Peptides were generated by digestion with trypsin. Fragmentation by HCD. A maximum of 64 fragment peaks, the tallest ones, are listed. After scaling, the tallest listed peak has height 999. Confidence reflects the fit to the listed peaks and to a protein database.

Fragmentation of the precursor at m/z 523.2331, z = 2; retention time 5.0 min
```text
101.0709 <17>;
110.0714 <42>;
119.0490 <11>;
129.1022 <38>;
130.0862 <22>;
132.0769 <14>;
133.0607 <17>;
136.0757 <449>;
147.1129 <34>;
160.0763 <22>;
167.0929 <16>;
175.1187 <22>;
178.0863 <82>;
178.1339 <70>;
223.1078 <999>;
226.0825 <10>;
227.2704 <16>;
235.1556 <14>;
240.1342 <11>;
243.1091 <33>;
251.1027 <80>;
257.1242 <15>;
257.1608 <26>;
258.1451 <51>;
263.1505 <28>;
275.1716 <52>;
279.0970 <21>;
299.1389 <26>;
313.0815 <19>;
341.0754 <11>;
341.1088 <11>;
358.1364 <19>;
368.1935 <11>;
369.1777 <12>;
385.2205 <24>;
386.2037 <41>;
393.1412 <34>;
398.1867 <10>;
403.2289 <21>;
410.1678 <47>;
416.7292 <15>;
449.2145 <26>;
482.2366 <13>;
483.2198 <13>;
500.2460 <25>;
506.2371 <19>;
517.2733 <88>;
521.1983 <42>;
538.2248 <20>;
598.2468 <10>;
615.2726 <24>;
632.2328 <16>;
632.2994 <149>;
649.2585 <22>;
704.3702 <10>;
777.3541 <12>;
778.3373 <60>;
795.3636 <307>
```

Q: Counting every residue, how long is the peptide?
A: A total of 8 residues.

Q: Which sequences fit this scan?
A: SYYDNQQK
Confidence in the match: very high, 99%
Also possible: n/a

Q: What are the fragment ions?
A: Q immonium (101.0709), y1-H2O (129.1022), y1-NH3 (130.0862), Y immonium (136.0757), y1 (147.1129), a2 (223.1078), int NQ (243.1091), b2 (251.1027), int QQ (257.1242), y2-H2O (257.1608), y2-NH3 (258.1451), y2 (275.1716), int YD (279.0970), int DNQ (358.1364), y3-H2O (385.2205), y3-NH3 (386.2037), int YDN (393.1412), y6 2+ (398.1867), y3 (403.2289), y4-NH3 (500.2460), y4 (517.2733), int YDNQ (521.1983), y5-NH3 (615.2726), y5 (632.2994), y6-H2O (777.3541), y6-NH3 (778.3373), y6 (795.3636)